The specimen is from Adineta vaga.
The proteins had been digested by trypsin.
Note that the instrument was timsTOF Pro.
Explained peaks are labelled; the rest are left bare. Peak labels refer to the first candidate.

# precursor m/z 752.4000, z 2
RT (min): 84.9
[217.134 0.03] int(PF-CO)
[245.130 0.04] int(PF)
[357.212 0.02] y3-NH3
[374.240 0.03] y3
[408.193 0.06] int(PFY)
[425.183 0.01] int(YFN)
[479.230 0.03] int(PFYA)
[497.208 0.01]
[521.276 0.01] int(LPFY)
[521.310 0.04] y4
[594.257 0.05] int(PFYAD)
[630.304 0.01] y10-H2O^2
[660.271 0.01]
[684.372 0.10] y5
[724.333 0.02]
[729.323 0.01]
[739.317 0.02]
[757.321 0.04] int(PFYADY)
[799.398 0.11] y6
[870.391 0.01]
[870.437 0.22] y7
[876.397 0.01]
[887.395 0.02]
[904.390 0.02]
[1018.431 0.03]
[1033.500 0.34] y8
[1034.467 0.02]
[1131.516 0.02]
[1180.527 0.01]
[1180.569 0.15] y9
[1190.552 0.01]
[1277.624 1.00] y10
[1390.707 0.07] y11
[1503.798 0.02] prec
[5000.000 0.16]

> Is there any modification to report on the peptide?
Modifications to report: none.

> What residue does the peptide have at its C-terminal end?
Lysine [K].

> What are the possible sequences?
{"ILPFYADYFNIK": "confident"}

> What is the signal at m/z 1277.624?
The identity of the m/z 1277.624 peak is y10: the last 10 residues (PFYADYFNIK), charge 1+.

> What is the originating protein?
Aminopeptidase (EDS130_LOCUS11504, A0A814C090, Adineta ricciae), residues 298 to 309; number of other genes with the same peptide: 4.

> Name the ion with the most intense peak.
The peak at m/z 1277.624 is the ion y10, which here means the last 10 residues (PFYADYFNIK), charge 1+.

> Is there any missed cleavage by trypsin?
It has none.